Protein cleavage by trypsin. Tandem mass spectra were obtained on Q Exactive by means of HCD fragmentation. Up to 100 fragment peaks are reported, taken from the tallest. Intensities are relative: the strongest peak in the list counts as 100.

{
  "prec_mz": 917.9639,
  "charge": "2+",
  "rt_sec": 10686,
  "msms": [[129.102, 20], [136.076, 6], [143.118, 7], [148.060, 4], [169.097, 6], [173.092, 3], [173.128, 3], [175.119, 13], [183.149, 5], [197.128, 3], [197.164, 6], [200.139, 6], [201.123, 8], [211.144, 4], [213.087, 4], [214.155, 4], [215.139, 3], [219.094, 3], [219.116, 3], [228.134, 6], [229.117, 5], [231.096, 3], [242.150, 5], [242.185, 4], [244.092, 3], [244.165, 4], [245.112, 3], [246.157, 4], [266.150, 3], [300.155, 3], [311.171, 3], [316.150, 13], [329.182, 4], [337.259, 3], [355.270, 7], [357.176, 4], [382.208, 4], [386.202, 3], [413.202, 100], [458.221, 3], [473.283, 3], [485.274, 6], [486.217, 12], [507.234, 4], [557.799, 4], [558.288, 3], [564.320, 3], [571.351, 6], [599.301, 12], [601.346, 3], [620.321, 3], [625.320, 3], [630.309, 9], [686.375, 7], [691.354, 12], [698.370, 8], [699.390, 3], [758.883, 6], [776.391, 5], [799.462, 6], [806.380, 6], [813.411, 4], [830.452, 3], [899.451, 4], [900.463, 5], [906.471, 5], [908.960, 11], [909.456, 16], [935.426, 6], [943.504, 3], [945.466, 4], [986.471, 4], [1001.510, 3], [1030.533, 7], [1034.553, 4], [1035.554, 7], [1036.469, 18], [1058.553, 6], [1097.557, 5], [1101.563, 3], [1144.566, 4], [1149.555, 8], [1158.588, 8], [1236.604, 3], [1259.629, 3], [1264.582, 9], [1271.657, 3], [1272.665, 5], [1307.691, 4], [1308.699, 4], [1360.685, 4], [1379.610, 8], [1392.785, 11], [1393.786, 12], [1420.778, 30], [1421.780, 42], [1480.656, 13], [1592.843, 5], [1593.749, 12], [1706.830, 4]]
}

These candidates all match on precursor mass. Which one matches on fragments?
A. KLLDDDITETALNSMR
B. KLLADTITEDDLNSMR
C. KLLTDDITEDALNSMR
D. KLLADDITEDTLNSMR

Choice C, KLLTDDITEDALNSMR. b and y ions matched in the spectrum: 10 for A, 8 for B, 19 for C and 8 for D.

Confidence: near certain, 99%
Assigned peaks:
ion	m/z
y1	175.119
b2	242.185
int. DAL	300.155
b3-H2O	337.259
b3	355.270
int. ALNS	386.202
y4	507.234
b5	571.351
b11-H2O 2+	599.301
y5	620.321
b6	686.375
y6	691.354
b7	799.462
y7	806.380
precursor-H2O 2+	908.960
precursor-NH3 2+	909.456
y8	935.426
y9	1036.469
b10	1144.566
y10	1149.555
y11	1264.582
y12	1379.610
y13	1480.656
y14	1593.749
y15	1706.830